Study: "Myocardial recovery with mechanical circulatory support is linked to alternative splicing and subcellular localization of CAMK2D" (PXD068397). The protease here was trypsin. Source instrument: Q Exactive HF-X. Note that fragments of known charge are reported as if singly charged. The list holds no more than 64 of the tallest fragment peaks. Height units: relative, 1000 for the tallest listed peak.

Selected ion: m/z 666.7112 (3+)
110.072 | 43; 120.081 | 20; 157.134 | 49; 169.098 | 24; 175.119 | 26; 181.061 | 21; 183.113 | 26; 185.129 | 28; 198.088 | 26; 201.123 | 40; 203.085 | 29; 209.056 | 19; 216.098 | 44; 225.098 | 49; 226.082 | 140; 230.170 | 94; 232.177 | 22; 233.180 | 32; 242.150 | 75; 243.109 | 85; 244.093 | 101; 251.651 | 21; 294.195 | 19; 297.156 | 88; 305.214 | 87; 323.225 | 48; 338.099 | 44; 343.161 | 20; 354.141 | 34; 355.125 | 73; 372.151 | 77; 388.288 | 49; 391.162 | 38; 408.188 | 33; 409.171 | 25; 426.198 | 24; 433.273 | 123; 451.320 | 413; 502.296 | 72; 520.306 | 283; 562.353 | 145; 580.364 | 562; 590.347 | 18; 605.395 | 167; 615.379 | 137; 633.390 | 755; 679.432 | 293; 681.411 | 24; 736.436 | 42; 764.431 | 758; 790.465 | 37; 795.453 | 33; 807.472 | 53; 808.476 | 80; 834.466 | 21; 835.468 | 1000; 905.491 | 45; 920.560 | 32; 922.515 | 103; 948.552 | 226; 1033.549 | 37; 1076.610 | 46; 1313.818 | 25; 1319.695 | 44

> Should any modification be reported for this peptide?
Yes - a TMTpro tag on the N-terminus and a TMTpro tag on K12.

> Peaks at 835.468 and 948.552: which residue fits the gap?
The residue mass of leucine or isoleucine (L/I) is 113.084, which matches the gap of 113.084.

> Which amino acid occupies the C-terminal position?
That is lysine (K).

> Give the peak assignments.
451.320 = y1 +K[TMTpro], 580.364 = y2 +E, 679.432 = y3 +V, 808.476 = y4 +E, 922.515 = y5 +N, 433.273 = b1 +[TMTpro]-Q, 520.306 = b2 +S, 633.390 = b3 +I, 764.431 = b4 +M, 835.468 = b5 +A, 948.552 = b6 +I, 1076.610 = b7 +Q, 1319.695 = b9 +NE, 562.353 = y2-H2O, 790.465 = y4-H2O, 905.491 = y5-NH3, 1033.549 = y6-NH3, 502.296 = b2-H2O, 615.379 = b3-H2O, 605.395 = a3, 736.436 = a4, 807.472 = a5, 920.560 = a6, 157.134 = int(AI-CO), 183.113 = int(SI-H2O), 185.129 = int(AI), 201.123 = int(SI), 203.085 = int(MA), 216.098 = int(NE-CO), 226.082 = int(NE-H2O), 242.150 = int(IQ), 243.109 = int(QN), 244.093 = int(NE), 343.161 = int(NEV), 354.141 = int(QNE-H2O), 372.151 = int(QNE), 305.214 = tag ion

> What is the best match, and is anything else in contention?
[TMTpro]-QSIMAIQNEVEK[TMTpro], probability 99%

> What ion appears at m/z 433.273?
The peak at m/z 433.273 is assigned to b1, which represents the first residue (Q), charge 1+.

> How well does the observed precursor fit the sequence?
The m/z calculates to 666.7110, so the error is +0.3 ppm.

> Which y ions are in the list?
y1, y2, y3, y4 and y5.